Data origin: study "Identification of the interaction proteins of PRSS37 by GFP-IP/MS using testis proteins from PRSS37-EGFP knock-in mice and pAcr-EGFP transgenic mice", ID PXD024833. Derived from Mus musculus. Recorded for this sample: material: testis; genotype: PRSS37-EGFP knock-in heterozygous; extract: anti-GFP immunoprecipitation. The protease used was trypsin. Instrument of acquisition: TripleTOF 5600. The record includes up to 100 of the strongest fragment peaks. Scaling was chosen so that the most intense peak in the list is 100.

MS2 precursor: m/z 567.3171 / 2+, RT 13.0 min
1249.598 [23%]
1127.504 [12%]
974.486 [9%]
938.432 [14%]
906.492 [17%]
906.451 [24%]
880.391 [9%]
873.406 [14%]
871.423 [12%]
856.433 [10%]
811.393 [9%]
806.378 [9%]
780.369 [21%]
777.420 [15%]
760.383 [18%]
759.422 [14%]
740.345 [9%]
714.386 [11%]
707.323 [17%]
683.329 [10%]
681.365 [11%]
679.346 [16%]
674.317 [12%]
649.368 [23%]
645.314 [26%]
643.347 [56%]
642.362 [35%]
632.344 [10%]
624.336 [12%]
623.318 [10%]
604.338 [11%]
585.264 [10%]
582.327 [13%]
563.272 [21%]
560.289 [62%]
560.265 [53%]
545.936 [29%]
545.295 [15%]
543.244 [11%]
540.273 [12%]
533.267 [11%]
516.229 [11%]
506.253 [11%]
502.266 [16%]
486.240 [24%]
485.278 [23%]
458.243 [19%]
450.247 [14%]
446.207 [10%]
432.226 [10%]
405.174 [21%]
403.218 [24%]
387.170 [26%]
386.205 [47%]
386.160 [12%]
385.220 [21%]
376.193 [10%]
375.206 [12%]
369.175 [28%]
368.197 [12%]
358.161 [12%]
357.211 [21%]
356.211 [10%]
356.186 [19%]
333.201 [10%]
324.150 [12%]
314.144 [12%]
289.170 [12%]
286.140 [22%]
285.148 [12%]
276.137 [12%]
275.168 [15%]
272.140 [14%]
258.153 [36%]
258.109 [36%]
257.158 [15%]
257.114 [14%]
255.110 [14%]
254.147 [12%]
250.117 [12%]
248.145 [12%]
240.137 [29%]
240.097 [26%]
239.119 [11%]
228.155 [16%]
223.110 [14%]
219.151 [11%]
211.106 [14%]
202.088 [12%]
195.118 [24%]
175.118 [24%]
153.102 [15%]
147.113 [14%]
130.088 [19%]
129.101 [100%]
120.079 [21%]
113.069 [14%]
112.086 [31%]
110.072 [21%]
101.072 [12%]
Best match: VKEQFVQQK - probable
Formula: C51H84N14O15
Intensity explained: 21%
Backbone bonds with an ion: 6 of 8
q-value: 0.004
Species: Mus musculus
Residues whose order the peaks leave open: V1-K2, V6-Q7
Identified fragments:
147.11,y1
275.17,y2
649.37,y5
777.42,y6
906.45,y7
357.21,b3
485.28,b4
632.34,b5
129.10,y1-H2O
130.09,y1-NH3
257.16,y2-H2O
385.22,y3-H2O
386.21,y3-NH3
714.39,b6-NH3
101.07,Q immonium
120.08,F immonium